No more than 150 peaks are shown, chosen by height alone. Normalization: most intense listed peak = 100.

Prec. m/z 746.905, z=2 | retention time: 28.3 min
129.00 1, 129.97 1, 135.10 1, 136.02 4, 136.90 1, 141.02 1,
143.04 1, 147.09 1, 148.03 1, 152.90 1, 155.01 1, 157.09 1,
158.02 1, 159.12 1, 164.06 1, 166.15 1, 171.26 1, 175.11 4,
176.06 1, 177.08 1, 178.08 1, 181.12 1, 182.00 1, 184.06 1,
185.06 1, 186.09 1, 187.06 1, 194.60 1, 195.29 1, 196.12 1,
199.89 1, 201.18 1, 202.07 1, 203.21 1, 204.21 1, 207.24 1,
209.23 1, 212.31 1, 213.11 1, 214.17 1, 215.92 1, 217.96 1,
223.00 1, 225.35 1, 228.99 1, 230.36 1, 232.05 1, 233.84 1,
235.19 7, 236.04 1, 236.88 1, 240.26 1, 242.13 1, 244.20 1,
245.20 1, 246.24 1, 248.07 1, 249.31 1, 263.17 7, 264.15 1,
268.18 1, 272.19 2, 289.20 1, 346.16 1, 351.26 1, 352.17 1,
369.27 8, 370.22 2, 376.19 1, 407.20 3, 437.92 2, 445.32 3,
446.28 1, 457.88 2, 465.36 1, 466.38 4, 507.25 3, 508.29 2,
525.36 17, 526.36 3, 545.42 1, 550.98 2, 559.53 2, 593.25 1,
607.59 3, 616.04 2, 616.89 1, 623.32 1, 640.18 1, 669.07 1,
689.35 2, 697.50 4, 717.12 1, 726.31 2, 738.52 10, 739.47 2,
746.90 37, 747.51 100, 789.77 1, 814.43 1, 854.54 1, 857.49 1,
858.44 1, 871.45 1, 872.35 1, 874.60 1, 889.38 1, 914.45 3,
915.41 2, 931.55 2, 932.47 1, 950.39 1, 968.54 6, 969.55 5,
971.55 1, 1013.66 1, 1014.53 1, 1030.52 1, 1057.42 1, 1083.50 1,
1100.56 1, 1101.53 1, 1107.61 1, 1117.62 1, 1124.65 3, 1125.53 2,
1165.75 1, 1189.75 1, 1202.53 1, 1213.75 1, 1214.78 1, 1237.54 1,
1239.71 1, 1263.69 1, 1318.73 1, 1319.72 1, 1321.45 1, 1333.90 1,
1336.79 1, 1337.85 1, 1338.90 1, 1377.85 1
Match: VYLSVGPHDRPPR
Assignment confidence: firm
Modifications: none; Bond coverage: 10 of 12; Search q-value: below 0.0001; Observed mass: 1491.795 Da; Order not shown by the fragments: P7-D9
Identified fragments: 175.11 -> y1 | 272.19 -> y2 | 369.27 -> y3 | 525.36 -> y4 | 874.60 -> y7 | 437.92 -> y7^2+ | 931.55 -> y8 | 466.38 -> y8^2+ | 1030.52 -> y9 | 1117.62 -> y10 | 559.53 -> y10^2+ | 616.04 -> y11^2+ | 697.50 -> y12^2+ | 263.17 -> b2 | 376.19 -> b3 | 968.54 -> b9 | 1124.65 -> b10 | 157.09 -> y1-18 | 351.26 -> y3-18 | 623.32 -> y5-17 | 857.49 -> y7-17 | 914.45 -> y8-17 | 1013.66 -> y9-17 | 1100.56 -> y10-17 | 1213.75 -> y11-17 | 445.32 -> b4-18 | 1107.61 -> b10-17 | 235.19 -> a2 | 136.02 -> Y immonium | 370.22 -> y3 iso1 | 446.28 -> b4-18 iso1 | 526.36 -> y4 iso1 | 858.44 -> y7-17 iso1 | 915.41 -> y8-17 iso1 | 1014.53 -> y9-17 iso1 | 1125.53 -> b10 iso1

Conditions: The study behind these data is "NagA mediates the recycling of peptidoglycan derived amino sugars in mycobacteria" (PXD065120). Organism(s): Mycolicibacterium smegmatis. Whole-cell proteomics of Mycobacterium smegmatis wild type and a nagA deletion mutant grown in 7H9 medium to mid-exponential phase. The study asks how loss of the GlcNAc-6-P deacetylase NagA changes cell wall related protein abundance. Proteins were proteolysed with trypsin. Source instrument: Orbitrap Fusion. Expect fragment mass errors of up to 0.5 m/z.